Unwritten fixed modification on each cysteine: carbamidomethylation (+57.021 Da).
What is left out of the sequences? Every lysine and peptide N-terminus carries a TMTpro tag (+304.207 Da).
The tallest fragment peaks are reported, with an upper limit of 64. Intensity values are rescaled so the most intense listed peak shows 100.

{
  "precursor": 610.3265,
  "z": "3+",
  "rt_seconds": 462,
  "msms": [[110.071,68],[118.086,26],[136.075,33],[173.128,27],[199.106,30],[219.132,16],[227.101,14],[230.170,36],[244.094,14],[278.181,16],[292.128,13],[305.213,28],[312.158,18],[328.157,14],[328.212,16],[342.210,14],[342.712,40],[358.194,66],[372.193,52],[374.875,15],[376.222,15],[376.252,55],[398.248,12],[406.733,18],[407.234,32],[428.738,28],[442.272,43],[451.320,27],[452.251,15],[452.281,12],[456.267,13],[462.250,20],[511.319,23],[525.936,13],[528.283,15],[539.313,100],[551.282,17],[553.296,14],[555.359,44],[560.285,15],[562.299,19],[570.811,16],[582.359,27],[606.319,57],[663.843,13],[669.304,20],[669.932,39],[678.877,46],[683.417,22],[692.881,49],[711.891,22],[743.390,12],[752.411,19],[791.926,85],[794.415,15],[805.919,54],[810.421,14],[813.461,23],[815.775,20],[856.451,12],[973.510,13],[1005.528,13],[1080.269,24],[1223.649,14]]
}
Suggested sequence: WDHLQRPFPETV (confidence 99%)
Mods: only the fixed ones | Chemical formula: C79[13C]7H126N20[15N]2O22 | Monoisotopic mass: 1827.9593 Da | Precursor error: -0.9 ppm | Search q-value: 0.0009 | Measured neutral mass: 1827.958 Da | Order not shown by the fragments: W1-D2, Q5-R6, P7-F8, P9-E10
Fragment assignments:
* 110.071 = imm(H)
* 118.086 = y1
* 219.132 = y2
* 305.213 = tag ion
* 372.193 = b3^2+
* 398.248 = internal LQR
* 428.738 = b4^2+
* 562.299 = b6-NH3^2+
* 570.811 = b6^2+
* 606.319 = b2
* 692.881 = b8^2+
* 743.390 = b3
* 805.919 = b10^2+
* 856.451 = b4
* 973.510 = y8
* 1223.649 = y10

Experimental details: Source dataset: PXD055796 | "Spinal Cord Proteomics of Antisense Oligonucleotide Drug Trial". The sample was prepared from Homo sapiens. Experimental condition: run type: fraction series; material: spinal cord tissue; extract: high-pH reversed-phase peptide fraction; fraction: 86. The protease used was trypsin. Peptides were fragmented with HCD and the spectra were recorded on Orbitrap Astral.